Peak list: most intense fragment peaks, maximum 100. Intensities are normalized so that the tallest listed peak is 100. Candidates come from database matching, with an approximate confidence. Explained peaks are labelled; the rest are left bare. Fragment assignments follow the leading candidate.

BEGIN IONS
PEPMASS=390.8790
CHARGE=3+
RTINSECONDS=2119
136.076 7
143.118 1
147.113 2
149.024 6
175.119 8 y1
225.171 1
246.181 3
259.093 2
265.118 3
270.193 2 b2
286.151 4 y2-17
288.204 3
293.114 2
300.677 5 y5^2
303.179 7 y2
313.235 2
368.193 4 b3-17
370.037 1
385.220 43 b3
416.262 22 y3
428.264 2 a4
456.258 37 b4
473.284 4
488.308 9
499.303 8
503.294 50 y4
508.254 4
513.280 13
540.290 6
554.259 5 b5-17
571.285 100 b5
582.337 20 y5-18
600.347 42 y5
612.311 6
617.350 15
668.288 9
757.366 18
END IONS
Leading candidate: RLDADPSLQR (confidence 99%)
Molecular formula: C48H83N17O17
Calculated mass: 1169.6153 Da
Precursor mass error: -0.1 ppm
Intensity explained: 74%
Backbone bonds with an ion: 8 of 9
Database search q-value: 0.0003
Source protein: Keratin, type II cytoskeletal 7 (KRT7, P08729)
Protein positions: 77-86
Peptide ends: one end was not made by the enzyme
Order not fixed by the main ion series: R1-L2

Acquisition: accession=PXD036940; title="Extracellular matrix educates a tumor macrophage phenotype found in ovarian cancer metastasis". Biological source: Homo sapiens. The study asks whether the tumor extracellular matrix directly educates tumor-associated macrophage phenotypes in ovarian cancer omental metastasis. Patient metastatic tissues were decellularized, and their ECM composition was profiled by ECM-focused proteomics; these profiles were grouped into ECM composition groups and related to disease score and immune cell counts. Monocytes were then cultured on the decellularized tissues. Conditions of this sample: clinical group: ovarian cancer metastasis; extract: ECM enrichment, urea solubilization, trypsin digest. The proteins underwent trypsin digestion. Instrument used: Q Exactive.